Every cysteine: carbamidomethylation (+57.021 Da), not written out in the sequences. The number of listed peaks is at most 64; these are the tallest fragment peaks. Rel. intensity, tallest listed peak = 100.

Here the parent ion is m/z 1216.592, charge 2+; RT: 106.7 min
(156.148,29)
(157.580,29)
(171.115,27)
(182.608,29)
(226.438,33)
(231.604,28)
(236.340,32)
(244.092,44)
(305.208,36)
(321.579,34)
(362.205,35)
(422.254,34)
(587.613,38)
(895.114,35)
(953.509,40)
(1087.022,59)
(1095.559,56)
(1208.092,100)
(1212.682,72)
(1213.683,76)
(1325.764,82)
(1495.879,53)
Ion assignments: y3 (362.205), y10 (1212.682), y11 (1325.764), y13 (1495.879), b2 (244.092), p-NH3 2+ (1208.092), y10 iso1 (1213.683)
Proposed sequence: NEYDDNGEGIILFRPSHLTNK
Certainty: 0.90
Lower-ranked matches: none close
Taxon: Homo sapiens

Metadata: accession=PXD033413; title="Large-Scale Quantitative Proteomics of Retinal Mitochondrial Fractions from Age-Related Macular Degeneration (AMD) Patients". The sample derives from Homo sapiens. Sample details: material: retinal pigment epithelium, organelle-enriched fraction; clinical group: no AMD (Minnesota Grading System stage 1). Enzyme: trypsin. Instrument for these spectra: Orbitrap Fusion Lumos.